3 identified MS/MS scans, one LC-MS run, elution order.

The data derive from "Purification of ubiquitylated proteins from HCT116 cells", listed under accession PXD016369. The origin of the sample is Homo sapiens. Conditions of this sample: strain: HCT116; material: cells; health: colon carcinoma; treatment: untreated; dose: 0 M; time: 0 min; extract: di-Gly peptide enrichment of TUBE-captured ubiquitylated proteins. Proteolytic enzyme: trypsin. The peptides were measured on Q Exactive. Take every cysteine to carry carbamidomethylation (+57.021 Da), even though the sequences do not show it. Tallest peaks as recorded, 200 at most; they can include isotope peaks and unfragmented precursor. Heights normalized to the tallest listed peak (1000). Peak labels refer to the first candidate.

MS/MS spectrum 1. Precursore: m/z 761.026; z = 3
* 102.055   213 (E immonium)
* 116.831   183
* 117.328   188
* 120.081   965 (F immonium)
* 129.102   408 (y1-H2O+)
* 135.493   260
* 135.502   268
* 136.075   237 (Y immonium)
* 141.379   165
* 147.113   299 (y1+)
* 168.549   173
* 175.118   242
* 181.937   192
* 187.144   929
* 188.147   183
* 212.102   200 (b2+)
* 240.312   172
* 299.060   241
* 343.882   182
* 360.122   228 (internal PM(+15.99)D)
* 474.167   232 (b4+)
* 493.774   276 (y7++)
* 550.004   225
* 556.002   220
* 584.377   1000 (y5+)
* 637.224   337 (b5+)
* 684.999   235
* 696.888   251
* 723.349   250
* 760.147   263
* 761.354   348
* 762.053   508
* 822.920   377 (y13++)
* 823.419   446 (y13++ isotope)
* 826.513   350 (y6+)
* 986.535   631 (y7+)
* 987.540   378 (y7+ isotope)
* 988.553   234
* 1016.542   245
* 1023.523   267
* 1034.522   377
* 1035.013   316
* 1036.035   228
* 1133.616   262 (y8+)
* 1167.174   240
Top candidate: NPM(+15.99)DYPVEDAFCK(+114.04)PQLVK (prob. 0.90)
Calculated mass: 2280.0555 Da
Bond coverage: 8 of 17
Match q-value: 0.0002
Species: Homo sapiens
Measured neutral mass: 2280.056 Da

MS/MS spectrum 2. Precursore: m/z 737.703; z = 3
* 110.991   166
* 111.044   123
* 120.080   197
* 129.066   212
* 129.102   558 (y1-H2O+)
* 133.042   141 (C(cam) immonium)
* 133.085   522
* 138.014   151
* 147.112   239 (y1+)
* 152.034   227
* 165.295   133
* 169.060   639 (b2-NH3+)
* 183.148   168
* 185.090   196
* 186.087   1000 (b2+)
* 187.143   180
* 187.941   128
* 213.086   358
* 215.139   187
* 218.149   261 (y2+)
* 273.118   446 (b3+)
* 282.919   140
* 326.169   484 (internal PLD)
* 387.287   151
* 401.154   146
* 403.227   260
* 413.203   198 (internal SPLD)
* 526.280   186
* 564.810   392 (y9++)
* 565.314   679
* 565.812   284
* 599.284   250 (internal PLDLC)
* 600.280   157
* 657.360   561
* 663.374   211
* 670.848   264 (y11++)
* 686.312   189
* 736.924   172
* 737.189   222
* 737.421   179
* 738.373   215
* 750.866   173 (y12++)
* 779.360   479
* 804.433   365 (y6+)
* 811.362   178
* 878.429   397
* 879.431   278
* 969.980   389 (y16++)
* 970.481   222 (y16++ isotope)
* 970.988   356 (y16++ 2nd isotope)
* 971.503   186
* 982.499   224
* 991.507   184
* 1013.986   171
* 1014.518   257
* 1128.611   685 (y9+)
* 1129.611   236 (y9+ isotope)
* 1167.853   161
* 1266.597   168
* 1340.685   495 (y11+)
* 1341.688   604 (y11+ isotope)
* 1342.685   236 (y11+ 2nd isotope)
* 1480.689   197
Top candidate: GQSPLDLCPDPNLCK(+114.04)ALAK (prob. 0.90)
Calculated mass: 2210.0824 Da
Bond coverage: 8 of 18
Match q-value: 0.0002
Species: Homo sapiens
Measured neutral mass: 2210.087 Da

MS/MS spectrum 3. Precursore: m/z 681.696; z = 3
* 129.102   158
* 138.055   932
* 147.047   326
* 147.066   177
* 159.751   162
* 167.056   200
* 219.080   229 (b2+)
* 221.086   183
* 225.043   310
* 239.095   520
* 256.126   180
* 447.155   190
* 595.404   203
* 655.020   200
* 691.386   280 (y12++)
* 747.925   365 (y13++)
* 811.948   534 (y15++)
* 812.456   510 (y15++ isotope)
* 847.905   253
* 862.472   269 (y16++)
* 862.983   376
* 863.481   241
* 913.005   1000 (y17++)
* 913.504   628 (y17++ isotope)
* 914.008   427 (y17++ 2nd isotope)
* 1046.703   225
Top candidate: AM(+15.99)TTGAIAAMLSTILYSRR (prob. 0.90)
Calculated mass: 2042.0653 Da
Bond coverage: 5 of 18
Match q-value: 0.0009
Species: Homo sapiens
Measured neutral mass: 2042.066 Da